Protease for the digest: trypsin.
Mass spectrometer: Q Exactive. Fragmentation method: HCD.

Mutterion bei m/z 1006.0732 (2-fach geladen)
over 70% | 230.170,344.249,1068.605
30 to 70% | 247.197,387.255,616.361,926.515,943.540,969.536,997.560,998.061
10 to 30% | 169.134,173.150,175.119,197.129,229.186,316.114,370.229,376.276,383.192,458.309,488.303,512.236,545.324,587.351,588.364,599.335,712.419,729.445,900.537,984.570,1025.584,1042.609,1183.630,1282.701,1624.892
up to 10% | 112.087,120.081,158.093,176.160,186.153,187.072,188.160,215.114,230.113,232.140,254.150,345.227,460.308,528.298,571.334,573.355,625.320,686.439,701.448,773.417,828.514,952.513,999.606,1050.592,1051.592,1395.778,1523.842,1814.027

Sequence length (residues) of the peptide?
It contains 17 residues.

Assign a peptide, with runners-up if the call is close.
[TMT6plex]-R[Deamidated]TGAIVDVPVGEELLGR
ID confidence: 90%

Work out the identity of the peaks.
112.087 Imm-R-NH3; 158.093 y1-NH3; 169.134 internal VP-CO; 175.119 y1; 187.072 internal GE; 197.129 internal VP; 215.114 y2-NH3; 230.113 internal TGA; 230.170 tag ion; 232.140 y2; 254.150 internal PVG; 316.114 internal GEE; 345.227 y3; 383.192 internal PVGE; 387.255 b1; 458.309 y4; 460.308 a2; 488.303 b2; 512.236 internal PVGEE; 528.298 b3-NH3; 545.324 b3; 587.351 y5; 588.364 a4; 599.335 b4-NH3; 616.361 b4; 625.320 internal PVGEEL; 701.448 a5; 712.419 b5-NH3; 729.445 b5; 773.417 y7; 828.514 b6; 926.515 b7-NH3; 943.540 b7; 952.513 y9-NH3; 969.536 y9; 997.560 precursor-NH3(2+); 998.061 precursor-NH3(2+) M+1; 1025.584 b8-NH3; 1042.609 b8; 1050.592 y10-H2O; 1051.592 y10-H2O M+1; 1068.605 y10; 1183.630 y11; 1282.701 y12; 1395.778 y13; 1523.842 y15; 1624.892 y16